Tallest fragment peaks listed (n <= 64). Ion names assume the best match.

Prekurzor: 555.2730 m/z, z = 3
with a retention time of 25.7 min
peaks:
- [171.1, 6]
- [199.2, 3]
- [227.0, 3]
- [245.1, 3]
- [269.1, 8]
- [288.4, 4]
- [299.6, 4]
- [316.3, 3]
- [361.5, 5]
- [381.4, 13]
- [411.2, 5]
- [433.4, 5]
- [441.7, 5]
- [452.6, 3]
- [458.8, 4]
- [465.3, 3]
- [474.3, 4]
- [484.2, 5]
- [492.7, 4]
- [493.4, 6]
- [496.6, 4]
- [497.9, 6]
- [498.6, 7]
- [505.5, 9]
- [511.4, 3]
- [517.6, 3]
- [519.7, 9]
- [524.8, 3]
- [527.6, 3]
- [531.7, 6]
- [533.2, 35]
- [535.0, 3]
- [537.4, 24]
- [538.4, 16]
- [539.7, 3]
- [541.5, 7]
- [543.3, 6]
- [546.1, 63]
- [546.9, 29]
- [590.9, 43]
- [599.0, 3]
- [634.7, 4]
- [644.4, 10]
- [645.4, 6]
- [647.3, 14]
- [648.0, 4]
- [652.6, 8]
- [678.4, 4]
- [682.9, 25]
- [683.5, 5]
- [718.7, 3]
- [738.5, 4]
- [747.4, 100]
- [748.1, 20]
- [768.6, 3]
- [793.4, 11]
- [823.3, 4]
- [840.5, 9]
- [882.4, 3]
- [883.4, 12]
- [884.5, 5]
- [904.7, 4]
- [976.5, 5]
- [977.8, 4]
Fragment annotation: 511.4 (y4), 533.2 (y10(2+)), 590.9 (y11(2+) +D), 647.3 (y12(2+) +L), 682.9 (y13(2+) +A), 747.4 (y14(2+) +E), 171.1 (b2 +AV), 484.2 (b5 +EAL), 882.4 (b9), 678.4 (b7-18), 793.4 (b8-18)
Interpretation: AVEALDPDAAAEAHQR, fairly high
Modifications: none
Theoretical neutral mass: 1662.7962 Da
Precursor mass error: +0.6 ppm
Share of listed intensity explained: 39%
Bond coverage: 7 of 15
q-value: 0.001
Taxon: Verticillium longisporum
Observed mass: 1662.797 Da
Order not shown by the fragments: A1-V2, P7-A9, A10-E12, A13-R16

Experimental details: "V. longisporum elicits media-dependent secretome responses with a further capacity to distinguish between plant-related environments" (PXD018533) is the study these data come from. The analysed material came from Verticillium longisporum. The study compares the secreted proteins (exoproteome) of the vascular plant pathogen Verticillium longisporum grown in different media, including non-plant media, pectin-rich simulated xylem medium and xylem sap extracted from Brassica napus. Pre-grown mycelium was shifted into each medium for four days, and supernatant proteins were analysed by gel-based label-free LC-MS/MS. Recorded for this sample: strain: Vl43; material: culture supernatant (exoproteome); medium: simulated xylem medium; time: 4 days in test medium after 4 days pre-culture. Proteins were cut into peptides with trypsin. The measurements used LTQ Orbitrap Velos as the mass spectrometer and CID for fragmentation. Fragment tolerance: 0.5 m/z.